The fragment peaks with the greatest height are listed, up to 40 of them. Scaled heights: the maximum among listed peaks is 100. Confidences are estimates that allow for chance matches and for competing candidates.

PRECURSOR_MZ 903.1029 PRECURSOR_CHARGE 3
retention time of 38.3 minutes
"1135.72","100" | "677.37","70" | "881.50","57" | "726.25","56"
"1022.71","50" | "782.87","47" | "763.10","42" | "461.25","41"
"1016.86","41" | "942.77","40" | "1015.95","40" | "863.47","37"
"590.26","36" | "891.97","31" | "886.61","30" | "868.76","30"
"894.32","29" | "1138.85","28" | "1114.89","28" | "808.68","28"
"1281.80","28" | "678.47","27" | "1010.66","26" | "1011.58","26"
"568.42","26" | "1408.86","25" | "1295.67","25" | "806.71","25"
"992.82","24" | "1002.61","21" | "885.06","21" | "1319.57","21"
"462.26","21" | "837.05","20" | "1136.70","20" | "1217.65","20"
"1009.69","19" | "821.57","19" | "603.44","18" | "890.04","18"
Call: VPALVEAGADVLC[+57.0215]IDSSEGFSEWQK
Confidence: 0.90
Mods: carbamidomethylation on C13; Theoretical neutral mass: 2706.2847 Da; Backbone bonds with an ion: 12 of 24; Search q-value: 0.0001
Fragment annotation:
461.25	y3 +WQK
590.26	y4 +E
677.37	y5 +S
881.50	y7 +GF
1010.66	y8 +E
1114.89	y20^2+
808.68	b9
1022.71	b11 +DV
1135.72	b12 +L
568.42	b12^2+
1295.67	b13 +C[+57.0215]
1408.86	b14 +I
942.77	b19^2+
1015.95	b20^2+ +F
678.47	y5 13C
1136.70	b12 13C

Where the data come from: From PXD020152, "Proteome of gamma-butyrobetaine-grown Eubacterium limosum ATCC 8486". Derived from Eubacterium limosum. Conditions of this sample: strain: ATCC 8486; genome: CP019962.1; material: cells; treatment: gamma-butyrobetaine as growth substrate; dose: 50 mM; medium: defined anaerobic low salt medium. Digestion: trypsin. The mass spectrometer used for acquisition was Orbitrap Fusion. Fragment tolerance: 0.5 m/z.